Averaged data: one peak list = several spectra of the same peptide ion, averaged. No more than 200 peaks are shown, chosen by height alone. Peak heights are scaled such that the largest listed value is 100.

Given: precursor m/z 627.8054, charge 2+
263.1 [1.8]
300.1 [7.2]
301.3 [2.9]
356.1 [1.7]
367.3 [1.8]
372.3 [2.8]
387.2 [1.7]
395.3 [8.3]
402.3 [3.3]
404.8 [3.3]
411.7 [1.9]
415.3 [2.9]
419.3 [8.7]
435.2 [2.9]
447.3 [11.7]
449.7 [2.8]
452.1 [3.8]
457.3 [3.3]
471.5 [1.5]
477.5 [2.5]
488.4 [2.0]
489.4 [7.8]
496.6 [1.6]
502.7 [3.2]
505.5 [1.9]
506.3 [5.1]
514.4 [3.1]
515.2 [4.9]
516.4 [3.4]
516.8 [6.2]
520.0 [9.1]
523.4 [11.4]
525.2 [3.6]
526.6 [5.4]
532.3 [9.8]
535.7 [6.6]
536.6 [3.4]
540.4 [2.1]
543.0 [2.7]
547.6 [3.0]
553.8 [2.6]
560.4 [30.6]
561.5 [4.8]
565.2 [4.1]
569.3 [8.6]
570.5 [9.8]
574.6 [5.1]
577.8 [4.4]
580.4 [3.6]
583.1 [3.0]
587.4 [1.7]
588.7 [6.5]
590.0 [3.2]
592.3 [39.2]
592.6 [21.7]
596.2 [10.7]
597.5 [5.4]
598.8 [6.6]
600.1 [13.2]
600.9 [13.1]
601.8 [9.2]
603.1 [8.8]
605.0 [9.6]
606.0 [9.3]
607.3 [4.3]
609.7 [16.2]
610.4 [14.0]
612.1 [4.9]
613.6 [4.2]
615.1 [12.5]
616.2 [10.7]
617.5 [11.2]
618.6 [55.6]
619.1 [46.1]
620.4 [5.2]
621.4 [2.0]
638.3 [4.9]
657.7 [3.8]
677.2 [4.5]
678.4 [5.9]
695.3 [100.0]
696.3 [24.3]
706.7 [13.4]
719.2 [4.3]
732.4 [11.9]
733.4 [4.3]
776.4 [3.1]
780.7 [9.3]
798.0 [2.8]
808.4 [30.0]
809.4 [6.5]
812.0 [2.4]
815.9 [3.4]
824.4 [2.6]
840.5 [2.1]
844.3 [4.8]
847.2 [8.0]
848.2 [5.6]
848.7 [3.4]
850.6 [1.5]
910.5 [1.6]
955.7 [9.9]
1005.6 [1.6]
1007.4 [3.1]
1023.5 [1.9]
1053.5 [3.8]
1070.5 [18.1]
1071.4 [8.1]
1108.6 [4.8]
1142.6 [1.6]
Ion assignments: 395.3 y3 +M[Oxidation]TK, 523.4 y4 +Q, 638.3 y5 +D, 695.3 y6 +G, 808.4 y7 +L, 955.7 y8 +F, 1070.5 y9 +D, 300.1 b3 +LAD, 447.3 b4 +F, 560.4 b5 +L, 617.5 b6 +G, 732.4 b7 +D, 1007.4 b9 +QM[Oxidation], 1108.6 b10 +T, 506.3 y4-NH3, 620.4 y5-H2O, 678.4 y6-NH3, 1053.5 y9-NH3, 419.3 a4, 618.6 parent-H2O^2, 561.5 b5 iso1, 696.3 y6 iso1, 733.4 b7 iso1, 809.4 y7 iso1, 1071.4 y9 iso1
Call: LADFLGDQM[Oxidation]TK (confidence 99%)
Theoretical neutral mass: 1253.5962 Da
Matched intensity: 43%
Source protein: DNA polymerase epsilon catalytic subunit A (pol2, P87154)
Organism: Schizosaccharomyces pombe
Residues the ladder does not order: L1-A2

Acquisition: The sample was sourced from Schizosaccharomyces pombe. Peptides were fragmented with CID. MS2 resolution: low (0.5 m/z tolerance).